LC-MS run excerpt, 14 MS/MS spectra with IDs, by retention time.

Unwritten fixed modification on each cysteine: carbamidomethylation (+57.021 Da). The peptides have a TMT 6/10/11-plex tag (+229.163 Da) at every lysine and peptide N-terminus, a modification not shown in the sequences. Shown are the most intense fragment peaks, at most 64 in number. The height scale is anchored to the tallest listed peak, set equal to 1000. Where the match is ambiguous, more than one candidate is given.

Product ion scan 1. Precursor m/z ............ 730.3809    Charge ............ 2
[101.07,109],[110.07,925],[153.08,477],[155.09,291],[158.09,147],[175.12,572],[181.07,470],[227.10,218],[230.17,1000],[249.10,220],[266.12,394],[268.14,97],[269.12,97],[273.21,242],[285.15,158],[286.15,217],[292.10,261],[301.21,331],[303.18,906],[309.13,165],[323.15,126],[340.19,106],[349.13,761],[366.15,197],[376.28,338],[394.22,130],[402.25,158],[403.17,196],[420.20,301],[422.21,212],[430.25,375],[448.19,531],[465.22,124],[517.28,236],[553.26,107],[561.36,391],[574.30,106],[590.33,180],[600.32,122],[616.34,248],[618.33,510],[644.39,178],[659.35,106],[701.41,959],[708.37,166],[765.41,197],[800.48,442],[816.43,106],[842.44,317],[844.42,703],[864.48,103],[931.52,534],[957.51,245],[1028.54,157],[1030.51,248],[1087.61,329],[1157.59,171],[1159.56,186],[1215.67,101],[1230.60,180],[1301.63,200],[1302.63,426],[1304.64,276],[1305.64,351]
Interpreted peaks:
y1 175.12
y2 303.18
y5 616.34
y7 842.44
y9 1030.51
y10 1159.56
b1 301.21
b2 430.25
b3 517.28
b4 618.33
b6 844.42
b7 957.51
b8 1028.54
b9 1157.59
y1-NH3 158.09
y2-NH3 286.15
b4-H2O 600.32
a1 273.21
a2 402.25
a4 590.33
a6 816.43
internal PEI 340.19
immonium Q 101.07
cleaved tag 230.17
Top candidate: AESTPEIAEQR
Probability correct: 99%
Lower-ranked matches: none found
Monoisotopic mass: 1458.7517 Da | Share of listed intensity explained: 39% | Protein: COP9 signalosome complex subunit 1 (Gps1, Q99LD4) | Observed mass: 1458.747 Da

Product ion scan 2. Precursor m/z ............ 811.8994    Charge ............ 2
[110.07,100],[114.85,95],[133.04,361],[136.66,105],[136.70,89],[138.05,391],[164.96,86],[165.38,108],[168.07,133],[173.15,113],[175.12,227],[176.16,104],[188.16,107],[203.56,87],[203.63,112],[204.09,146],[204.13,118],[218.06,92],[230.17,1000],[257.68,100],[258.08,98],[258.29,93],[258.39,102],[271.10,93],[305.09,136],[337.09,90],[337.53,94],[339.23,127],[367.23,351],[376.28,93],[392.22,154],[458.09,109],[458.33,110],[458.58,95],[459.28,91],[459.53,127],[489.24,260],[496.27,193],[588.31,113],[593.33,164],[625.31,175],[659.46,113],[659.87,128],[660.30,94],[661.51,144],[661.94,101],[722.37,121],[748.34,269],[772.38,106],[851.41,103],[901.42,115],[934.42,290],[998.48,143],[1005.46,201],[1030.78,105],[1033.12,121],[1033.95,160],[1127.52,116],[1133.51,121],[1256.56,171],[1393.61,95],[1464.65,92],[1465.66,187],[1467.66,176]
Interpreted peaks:
y1 376.28
y3 593.33
y4 722.37
y5 851.41
y6 998.48
y7 1127.52
y8 1256.56
b1 367.23
b2 496.27
b3 625.31
b4 772.38
b5 901.42
a1 339.23
immonium H 110.07
immonium C(cam) 133.04
cleaved tag 230.17
Top candidate: HEEFEEGCK
Probability correct: 99%
Lower-ranked matches: none found
Monoisotopic mass: 1621.7812 Da | Share of listed intensity explained: 35% | Protein: Glyoxalase domain-containing protein 4 (Glod4, Q9CPV4) | Observed mass: 1621.784 Da

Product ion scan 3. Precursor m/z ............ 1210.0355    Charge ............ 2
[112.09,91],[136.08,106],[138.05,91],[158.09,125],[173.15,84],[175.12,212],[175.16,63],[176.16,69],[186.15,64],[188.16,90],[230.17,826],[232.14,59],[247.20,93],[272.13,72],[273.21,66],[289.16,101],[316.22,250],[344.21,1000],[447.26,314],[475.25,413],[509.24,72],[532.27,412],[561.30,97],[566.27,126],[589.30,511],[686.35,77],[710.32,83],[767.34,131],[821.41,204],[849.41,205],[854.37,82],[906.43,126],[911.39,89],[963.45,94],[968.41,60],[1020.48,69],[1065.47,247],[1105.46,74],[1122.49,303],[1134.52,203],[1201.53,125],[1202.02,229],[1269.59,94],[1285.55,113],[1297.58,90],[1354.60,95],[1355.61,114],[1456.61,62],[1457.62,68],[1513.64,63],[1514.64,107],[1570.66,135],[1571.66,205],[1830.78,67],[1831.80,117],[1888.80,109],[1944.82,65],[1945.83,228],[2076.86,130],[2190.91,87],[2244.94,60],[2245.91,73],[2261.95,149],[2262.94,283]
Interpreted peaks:
y1 175.12
y2 232.14
y3 289.16
y5 509.24
y6 566.27
y8 710.32
y9 767.34
y10 854.37
y11 911.39
y12 968.41
y13 1065.47
y14 1122.49
y15 1285.55
y17 1456.61
y18 1513.64
y19 1570.66
y21 1830.78
y23 1944.82
b1 344.21
b2 475.25
b3 532.27
b4 589.30
b5 686.35
b6 849.41
b7 906.43
b8 963.45
b9 1020.48
b10 1134.52
b11 1297.58
b12 1354.60
b24 2244.94
y1-NH3 158.09
y3-NH3 272.13
y14-NH3 1105.46
a1 316.22
a2 447.26
a4 561.30
a6 821.41
a11 1269.59
precursor-NH3²⁺ 1201.53
immonium R-NH3 112.09
immonium Y 136.08
cleaved tag 230.17
precursor-NH3²⁺ M+1 1202.02
b12 M+1 1355.61
y17 M+1 1457.62
y18 M+1 1514.64
y19 M+1 1571.66
y21 M+1 1831.80
Top candidate: NMGGPYGGGNYGPGGSGGSGGYGGR
Probability correct: 99%
Lower-ranked matches: none found
Monoisotopic mass: 2418.0610 Da | Share of listed intensity explained: 84% | Protein: Heterogeneous nuclear ribonucleoproteins A2/B1 (Hnrnpa2b1, O88569) | Observed mass: 2418.056 Da

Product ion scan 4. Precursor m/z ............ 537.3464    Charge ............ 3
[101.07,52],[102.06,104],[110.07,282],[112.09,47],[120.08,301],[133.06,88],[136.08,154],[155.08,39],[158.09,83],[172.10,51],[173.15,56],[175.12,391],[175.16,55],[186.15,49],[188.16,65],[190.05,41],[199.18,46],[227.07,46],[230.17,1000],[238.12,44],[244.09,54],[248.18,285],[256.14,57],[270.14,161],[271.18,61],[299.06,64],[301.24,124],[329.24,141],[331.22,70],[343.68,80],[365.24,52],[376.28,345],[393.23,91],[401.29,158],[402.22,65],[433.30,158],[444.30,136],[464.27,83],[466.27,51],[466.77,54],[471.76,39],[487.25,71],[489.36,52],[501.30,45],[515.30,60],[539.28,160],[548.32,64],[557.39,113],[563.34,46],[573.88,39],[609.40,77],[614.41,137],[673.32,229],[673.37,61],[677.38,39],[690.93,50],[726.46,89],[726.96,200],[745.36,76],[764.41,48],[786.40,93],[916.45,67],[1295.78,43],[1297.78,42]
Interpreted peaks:
y1 376.28
y6²⁺ 573.88
y7²⁺ 609.40
b1 393.23
b2 464.27
b3 563.34
b4 677.38
b5 764.41
a1 365.24
immonium Y 136.08
cleaved tag 230.17
Top candidate: YAVNSIKK
Probability correct: 90%
Lower-ranked matches: none found
Monoisotopic mass: 1609.0172 Da | Share of listed intensity explained: 27% | Protein: Hepatocyte growth factor-regulated tyrosine kinase substrate (Hgs, Q99LI8) | Observed mass: 1609.017 Da

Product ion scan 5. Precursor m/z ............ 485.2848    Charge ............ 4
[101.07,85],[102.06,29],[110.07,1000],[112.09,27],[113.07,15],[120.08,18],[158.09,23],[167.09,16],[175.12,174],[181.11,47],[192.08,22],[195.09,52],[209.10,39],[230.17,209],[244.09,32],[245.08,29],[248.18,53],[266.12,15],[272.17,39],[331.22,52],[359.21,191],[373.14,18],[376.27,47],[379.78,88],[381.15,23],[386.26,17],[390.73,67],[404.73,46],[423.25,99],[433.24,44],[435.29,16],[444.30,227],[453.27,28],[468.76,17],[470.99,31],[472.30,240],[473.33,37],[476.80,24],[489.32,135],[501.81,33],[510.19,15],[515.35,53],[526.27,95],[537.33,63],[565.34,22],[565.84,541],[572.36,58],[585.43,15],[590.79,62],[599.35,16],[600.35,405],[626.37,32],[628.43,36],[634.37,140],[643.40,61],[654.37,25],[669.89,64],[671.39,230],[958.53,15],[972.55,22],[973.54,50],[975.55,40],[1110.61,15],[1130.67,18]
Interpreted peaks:
y1 175.12
y4²⁺ 379.78
y5²⁺ 444.30
y6²⁺ 501.81
y7²⁺ 537.33
y8 1130.67
y8²⁺ 565.84
y9²⁺ 634.37
y9³⁺ 423.25
y10²⁺ 669.89
b1 359.21
b2 472.30
b3 600.35
b4 671.39
b5²⁺ 404.73
b6²⁺ 433.24
b7²⁺ 468.76
b8²⁺ 526.27
b9²⁺ 590.79
y1-NH3 158.09
y2-NH3 515.35
y3-NH3 628.43
y5-H2O²⁺ 435.29
b4-NH3 654.37
a1 331.22
a3 572.36
a4 643.40
internal HG-CO 167.09
internal AH-CO 181.11
internal HG 195.09
internal AH 209.10
internal GAD 244.09
internal DE 245.08
internal AHG 266.12
internal GADE 373.14
internal HGAD 381.15
immonium Q 101.07
immonium E 102.06
immonium H 110.07
immonium R-NH3 112.09
cleaved tag 230.17
Top candidate: ELQAHGADELLKR
Probability correct: 99%
Lower-ranked matches: none found
Monoisotopic mass: 1937.1100 Da | Share of listed intensity explained: 86% | Protein: Actin-related protein 2/3 complex subunit 2 (Arpc2, Q9CVB6) | Observed mass: 1937.110 Da

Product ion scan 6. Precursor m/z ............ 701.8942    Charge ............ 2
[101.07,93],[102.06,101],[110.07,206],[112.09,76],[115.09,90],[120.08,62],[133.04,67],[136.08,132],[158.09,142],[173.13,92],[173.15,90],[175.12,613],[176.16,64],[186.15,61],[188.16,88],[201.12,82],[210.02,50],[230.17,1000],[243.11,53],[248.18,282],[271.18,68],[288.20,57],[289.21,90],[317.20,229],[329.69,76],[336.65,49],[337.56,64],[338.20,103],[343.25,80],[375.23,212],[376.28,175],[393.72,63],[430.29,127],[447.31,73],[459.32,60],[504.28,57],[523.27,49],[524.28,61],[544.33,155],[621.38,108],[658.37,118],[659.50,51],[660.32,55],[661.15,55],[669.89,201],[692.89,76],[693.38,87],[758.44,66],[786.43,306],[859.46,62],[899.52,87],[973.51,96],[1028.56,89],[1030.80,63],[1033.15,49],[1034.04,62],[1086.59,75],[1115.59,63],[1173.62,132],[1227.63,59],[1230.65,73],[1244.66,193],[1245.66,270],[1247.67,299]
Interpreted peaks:
y1 175.12
y2 288.20
y3 375.23
y4 504.28
y7 859.46
y8 973.51
y9 1086.59
b1 317.20
b2 430.29
b3 544.33
b4 658.37
b5 786.43
b6 899.52
b7 1028.56
b8 1115.59
y1-NH3 158.09
y2-NH3 271.18
a1 289.21
a5 758.44
precursor-H2O²⁺ 692.89
precursor-NH3²⁺ 693.38
immonium Q 101.07
immonium E 102.06
immonium R-NH3 112.09
cleaved tag 230.17
Top candidate: SLNNQIESIR
Probability correct: 99%
Lower-ranked matches: none found
Monoisotopic mass: 1401.7779 Da | Share of listed intensity explained: 51% | Protein: Collagen alpha-1(II) chain (Col2a1, P28481) | Observed mass: 1401.774 Da

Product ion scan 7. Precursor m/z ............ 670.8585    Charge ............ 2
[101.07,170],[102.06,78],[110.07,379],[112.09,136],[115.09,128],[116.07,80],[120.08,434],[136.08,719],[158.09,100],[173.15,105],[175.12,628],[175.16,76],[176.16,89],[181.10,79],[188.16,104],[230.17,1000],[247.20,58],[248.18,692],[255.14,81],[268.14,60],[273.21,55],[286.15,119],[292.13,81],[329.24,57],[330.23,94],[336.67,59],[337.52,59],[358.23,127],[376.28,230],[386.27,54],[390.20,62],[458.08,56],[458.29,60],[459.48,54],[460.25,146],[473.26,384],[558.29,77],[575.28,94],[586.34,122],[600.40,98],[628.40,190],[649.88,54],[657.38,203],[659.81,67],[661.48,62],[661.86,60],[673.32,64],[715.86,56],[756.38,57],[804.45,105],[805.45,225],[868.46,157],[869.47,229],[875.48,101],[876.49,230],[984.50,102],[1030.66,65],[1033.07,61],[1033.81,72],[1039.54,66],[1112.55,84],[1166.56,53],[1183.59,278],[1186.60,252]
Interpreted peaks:
y1 175.12
y7 868.46
b1 358.23
b2 473.26
b3 586.34
b4 657.38
b5 804.45
b6 875.48
y1-NH3 158.09
y2-NH3 286.15
a1 330.23
precursor-H2O²⁺ 661.86
immonium Q 101.07
immonium R-NH3 112.09
immonium F 120.08
immonium Y 136.08
cleaved tag 230.17
Top candidate: QDIAFAYQR
Probability correct: 99%
Lower-ranked matches: none found
Monoisotopic mass: 1339.7087 Da | Share of listed intensity explained: 46% | Protein: Annexin A2 (Anxa2, P07356) | Observed mass: 1339.702 Da

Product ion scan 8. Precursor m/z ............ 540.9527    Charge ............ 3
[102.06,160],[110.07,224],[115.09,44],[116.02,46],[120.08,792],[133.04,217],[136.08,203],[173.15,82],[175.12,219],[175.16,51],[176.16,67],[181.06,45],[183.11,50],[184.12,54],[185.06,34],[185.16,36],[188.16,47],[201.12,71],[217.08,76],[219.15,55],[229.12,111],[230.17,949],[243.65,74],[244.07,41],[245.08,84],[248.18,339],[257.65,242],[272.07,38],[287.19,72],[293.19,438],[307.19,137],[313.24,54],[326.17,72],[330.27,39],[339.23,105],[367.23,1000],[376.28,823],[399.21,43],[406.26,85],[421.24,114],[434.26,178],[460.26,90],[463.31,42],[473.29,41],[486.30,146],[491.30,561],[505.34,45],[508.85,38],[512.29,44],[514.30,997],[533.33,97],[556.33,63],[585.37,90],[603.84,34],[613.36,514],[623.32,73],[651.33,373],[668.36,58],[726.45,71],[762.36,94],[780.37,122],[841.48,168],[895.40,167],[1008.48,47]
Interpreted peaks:
y1 376.28
y2 491.30
y3 651.33
y3²⁺ 326.17
y4 780.37
y5 895.40
y6 1008.48
b1 367.23
b1²⁺ 184.12
b2 514.30
b2²⁺ 257.65
b3 613.36
b3²⁺ 307.19
b4 726.45
b5 841.48
b5²⁺ 421.24
y2-H2O 473.29
y4-H2O 762.36
a1 339.23
a2 486.30
a3 585.37
internal LD-CO 201.12
internal DE-CO 217.08
internal LD 229.12
internal DE 245.08
immonium E 102.06
immonium H 110.07
immonium F 120.08
immonium C(cam) 133.04
cleaved tag 230.17
Top candidate: HFVLDECDK
Probability correct: 99%
Lower-ranked matches: none found
Monoisotopic mass: 1619.8383 Da | Share of listed intensity explained: 74% | Protein: ATP-dependent RNA helicase DDX39A (Ddx39a, Q8VDW0) | Observed mass: 1619.836 Da

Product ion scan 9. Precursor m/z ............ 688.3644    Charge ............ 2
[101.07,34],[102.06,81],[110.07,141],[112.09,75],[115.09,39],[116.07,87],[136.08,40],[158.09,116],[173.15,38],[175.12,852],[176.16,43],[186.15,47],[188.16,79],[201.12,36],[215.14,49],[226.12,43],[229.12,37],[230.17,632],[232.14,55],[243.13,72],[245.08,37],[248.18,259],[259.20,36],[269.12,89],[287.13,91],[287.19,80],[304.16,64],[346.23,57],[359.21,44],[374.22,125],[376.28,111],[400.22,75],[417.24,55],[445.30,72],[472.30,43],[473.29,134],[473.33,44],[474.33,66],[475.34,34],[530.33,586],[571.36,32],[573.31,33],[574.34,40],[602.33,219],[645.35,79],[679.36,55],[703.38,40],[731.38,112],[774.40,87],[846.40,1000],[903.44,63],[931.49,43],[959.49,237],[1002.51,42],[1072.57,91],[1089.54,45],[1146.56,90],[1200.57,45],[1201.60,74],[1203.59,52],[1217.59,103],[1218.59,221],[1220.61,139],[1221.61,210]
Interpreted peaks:
y1 175.12
y2 304.16
y3 417.24
y4 530.33
y5 645.35
y6 774.40
y7 903.44
y8 1002.51
y9 1089.54
b1 287.19
b2 374.22
b3 473.29
b4 602.33
b5 731.38
b6 846.40
b7 959.49
b8 1072.57
y1-NH3 158.09
y2-NH3 287.13
y3-NH3 400.22
a1 259.20
a2 346.23
a3 445.30
a4 574.34
a5 703.38
a7 931.49
precursor-H2O²⁺ 679.36
internal VE-CO 201.12
internal LE-CO 215.14
internal VE 229.12
internal LE 243.13
internal ED 245.08
immonium E 102.06
immonium R-NH3 112.09
cleaved tag 230.17
Top candidate: GSVEEDILER
Probability correct: 99%
Lower-ranked matches: none found
Monoisotopic mass: 1374.7194 Da | Share of listed intensity explained: 70% | Protein: Chromodomain-helicase-DNA-binding protein 1 (Chd1, P40201) | Observed mass: 1374.714 Da

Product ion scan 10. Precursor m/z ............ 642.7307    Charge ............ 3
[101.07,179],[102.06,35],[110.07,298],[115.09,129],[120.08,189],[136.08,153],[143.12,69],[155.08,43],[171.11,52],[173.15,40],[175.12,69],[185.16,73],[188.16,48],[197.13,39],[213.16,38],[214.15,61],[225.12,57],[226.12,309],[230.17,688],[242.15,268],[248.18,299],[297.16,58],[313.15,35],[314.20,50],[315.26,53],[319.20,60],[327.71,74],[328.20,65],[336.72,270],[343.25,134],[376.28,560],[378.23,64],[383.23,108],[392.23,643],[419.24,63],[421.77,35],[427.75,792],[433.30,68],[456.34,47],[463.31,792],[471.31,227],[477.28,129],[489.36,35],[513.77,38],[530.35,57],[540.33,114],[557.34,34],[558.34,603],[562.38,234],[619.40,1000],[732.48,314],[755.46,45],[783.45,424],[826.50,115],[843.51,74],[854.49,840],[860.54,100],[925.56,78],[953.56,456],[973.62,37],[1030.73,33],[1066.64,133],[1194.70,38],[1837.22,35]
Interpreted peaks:
y1 376.28
y2 463.31
y3 562.38
y4 619.40
y5 732.48
y6 860.54
y7 973.62
b1 343.25
b2 471.31
b3 558.34
b5 783.45
b6 854.49
b7 953.56
b8 1066.64
b9 1194.70
y6-NH3 843.51
y6-H2O²⁺ 421.77
b3-H2O 540.33
a1 315.26
a3 530.35
a5 755.46
a6 826.50
a7 925.56
internal AV-CO 143.12
internal AV 171.11
internal VL-CO 185.16
internal VL 213.16
internal LQ-CO 214.15
internal PQ 226.12
internal LQ 242.15
internal PQA 297.16
internal QSP 313.15
immonium Q 101.07
cleaved tag 230.17
Top candidate: LQSPQAVLQLGVSK
Probability correct: 99%
Lower-ranked matches: none found
Monoisotopic mass: 1925.1715 Da | Share of listed intensity explained: 67% | Protein: COMM domain-containing protein 10 (Commd10, Q8JZY2) | Observed mass: 1925.170 Da

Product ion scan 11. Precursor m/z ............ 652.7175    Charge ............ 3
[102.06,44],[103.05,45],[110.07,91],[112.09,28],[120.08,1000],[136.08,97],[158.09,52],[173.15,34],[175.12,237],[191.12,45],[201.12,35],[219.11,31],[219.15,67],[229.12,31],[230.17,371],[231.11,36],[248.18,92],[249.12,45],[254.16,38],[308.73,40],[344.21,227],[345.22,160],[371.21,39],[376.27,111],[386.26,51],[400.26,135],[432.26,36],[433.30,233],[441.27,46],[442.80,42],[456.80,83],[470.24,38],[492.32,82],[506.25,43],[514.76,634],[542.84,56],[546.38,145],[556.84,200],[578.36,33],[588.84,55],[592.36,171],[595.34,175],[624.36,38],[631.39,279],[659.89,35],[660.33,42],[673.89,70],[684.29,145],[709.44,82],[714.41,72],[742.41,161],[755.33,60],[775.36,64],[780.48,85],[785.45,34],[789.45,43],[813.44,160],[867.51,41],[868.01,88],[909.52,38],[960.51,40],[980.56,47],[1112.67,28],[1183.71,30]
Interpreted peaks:
y1 376.27
y2 433.30
y3 546.38
y4 709.44
y5 780.48
y6 909.52
y7 980.56
b3²⁺ 432.26
b6²⁺ 588.84
b7²⁺ 624.36
b6-CH4SO 1112.67
b7-CH4SO 1183.71
precursor-CH4SO³⁺ 631.39
immonium E 102.06
immonium Y 136.08
cleaved tag 230.17
Top candidate: M(+15.99)KEIAEAYLGK
Probability correct: 90%
Lower-ranked matches: none found
Monoisotopic mass: 1955.1370 Da | Share of listed intensity explained: 25% | Protein: Heat shock cognate 71 kDa protein (Hspa8, P63017) | Observed mass: 1955.131 Da

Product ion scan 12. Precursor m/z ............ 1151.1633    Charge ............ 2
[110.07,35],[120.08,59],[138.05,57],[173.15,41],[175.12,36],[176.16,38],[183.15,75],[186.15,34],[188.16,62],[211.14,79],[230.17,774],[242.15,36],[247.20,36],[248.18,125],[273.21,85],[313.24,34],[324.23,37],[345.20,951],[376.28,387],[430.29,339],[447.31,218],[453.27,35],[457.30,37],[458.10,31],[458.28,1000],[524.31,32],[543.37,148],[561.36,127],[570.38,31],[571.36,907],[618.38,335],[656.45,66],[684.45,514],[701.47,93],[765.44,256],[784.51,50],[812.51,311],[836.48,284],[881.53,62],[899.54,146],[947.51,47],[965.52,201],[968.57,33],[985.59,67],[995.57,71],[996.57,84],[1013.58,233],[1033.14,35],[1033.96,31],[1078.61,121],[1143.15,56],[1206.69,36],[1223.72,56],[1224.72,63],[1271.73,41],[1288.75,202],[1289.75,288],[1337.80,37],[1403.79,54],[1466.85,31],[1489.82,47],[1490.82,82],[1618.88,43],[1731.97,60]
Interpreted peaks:
y1 376.28
y2 447.31
y3 561.36
y4 618.38
y5 765.44
y6 836.48
y7 965.52
y8 1078.61
y10 1288.75
y12 1489.82
b1 345.20
b2 458.28
b3 571.36
b4 684.45
b5 812.51
b6 899.54
b7 1013.58
b9 1223.72
y7-H2O 947.51
y10-NH3 1271.73
b6-H2O 881.53
b7-H2O 995.57
b9-NH3 1206.69
a2 430.29
a3 543.37
a4 656.45
a5 784.51
a7 985.59
internal PL-CO 183.15
internal PL 211.14
internal LQ 242.15
internal PLL 324.23
internal PLLE 453.27
internal PLLEA 524.31
immonium F 120.08
cleaved tag 230.17
b7-H2O M+1 996.57
b9 M+1 1224.72
y10 M+1 1289.75
y12 M+1 1490.82
Top candidate: DIILQSNPLLEAFGNAK
Probability correct: 99%
Lower-ranked matches: none found
Monoisotopic mass: 2300.3146 Da | Share of listed intensity explained: 88% | Observed mass: 2300.312 Da

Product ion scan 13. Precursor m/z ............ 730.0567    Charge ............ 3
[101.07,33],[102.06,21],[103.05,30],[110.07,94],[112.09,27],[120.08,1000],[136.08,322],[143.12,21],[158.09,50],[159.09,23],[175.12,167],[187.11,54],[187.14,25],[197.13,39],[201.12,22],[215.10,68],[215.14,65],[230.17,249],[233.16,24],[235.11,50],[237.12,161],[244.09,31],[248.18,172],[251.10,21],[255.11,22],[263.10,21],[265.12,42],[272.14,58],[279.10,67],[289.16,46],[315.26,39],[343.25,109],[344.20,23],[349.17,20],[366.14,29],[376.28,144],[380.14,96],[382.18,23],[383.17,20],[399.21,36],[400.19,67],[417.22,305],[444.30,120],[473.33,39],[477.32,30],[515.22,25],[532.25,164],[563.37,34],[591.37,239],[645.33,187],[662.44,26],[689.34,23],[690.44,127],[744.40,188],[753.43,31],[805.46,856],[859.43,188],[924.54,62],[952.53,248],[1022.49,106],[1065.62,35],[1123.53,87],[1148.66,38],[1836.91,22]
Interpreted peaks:
y1 175.12
y2 289.16
y3 417.22
y4 532.25
y5 645.33
y6 744.40
y7 859.43
y8 1022.49
y9 1123.53
b1 343.25
b2 444.30
b3 591.37
b4 690.44
b5 805.46
b6 952.53
b7 1065.62
y1-NH3 158.09
y2-NH3 272.14
y3-H2O 399.21
y3-NH3 400.19
y4-NH3 515.22
b8-H2O 1148.66
a1 315.26
a3 563.37
a4 662.44
a6 924.54
internal VD-CO 187.11
internal LT-CO 187.14
internal LT-H2O 197.13
internal VD 215.10
internal LT 215.14
internal DF-CO 235.11
internal TY-CO 237.12
internal DQ 244.09
internal YD-CO 251.10
internal DF 263.10
internal TY 265.12
internal YD 279.10
internal TYD 380.14
immonium Q 101.07
immonium R-NH3 112.09
immonium F 120.08
immonium Y 136.08
cleaved tag 230.17
Top candidate: LTFVDFLTYDVLDQNR
Probability correct: 99%
Lower-ranked matches: none found
Monoisotopic mass: 2187.1415 Da | Share of listed intensity explained: 88% | Protein: Glutathione S-transferase Mu 5 (Gstm5, P48774) | Observed mass: 2187.148 Da

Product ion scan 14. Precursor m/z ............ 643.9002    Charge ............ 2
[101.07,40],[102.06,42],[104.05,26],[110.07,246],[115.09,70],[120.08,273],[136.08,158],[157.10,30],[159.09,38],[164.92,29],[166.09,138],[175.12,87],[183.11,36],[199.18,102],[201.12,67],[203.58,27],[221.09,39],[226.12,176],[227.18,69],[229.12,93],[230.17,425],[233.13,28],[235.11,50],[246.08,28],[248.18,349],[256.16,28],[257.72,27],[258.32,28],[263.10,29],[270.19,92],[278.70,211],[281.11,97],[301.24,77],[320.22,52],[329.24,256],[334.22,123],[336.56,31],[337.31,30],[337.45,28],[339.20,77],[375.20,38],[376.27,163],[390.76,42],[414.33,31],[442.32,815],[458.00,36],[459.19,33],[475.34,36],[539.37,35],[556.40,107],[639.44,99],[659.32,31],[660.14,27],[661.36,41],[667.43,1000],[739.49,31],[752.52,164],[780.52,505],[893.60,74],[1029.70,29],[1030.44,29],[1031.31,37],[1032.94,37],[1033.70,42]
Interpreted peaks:
y1 166.09
y2 281.11
b1 329.24
b2 442.32
b3 539.37
b4 667.43
b5 780.52
b6 893.60
y2-H2O 263.10
a1 301.24
a2 414.33
a4 639.44
a5 752.52
internal LL-CO 199.18
internal LD-CO 201.12
internal PQ 226.12
internal LL 227.18
internal LD 229.12
internal LPQ 339.20
immonium Q 101.07
immonium F 120.08
cleaved tag 230.17
Top candidate: VLPQLLLDF
Probability correct: 99%
Lower-ranked matches: none found
Monoisotopic mass: 1285.7849 Da | Share of listed intensity explained: 63% | Protein: Centromere protein X (Cenpx, Q8C4X1) | Observed mass: 1285.786 Da

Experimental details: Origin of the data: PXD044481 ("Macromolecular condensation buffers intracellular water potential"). Species: Mus musculus. Sample details: material: primary lung fibroblasts; tmt channels: control, hypoosmotic, hyperosmotic, low temperature, high temperature (duplicates) mixed in one run. The digesting enzyme was trypsin. The mass spectrometer used was Q Exactive, with HCD as the fragmentation method.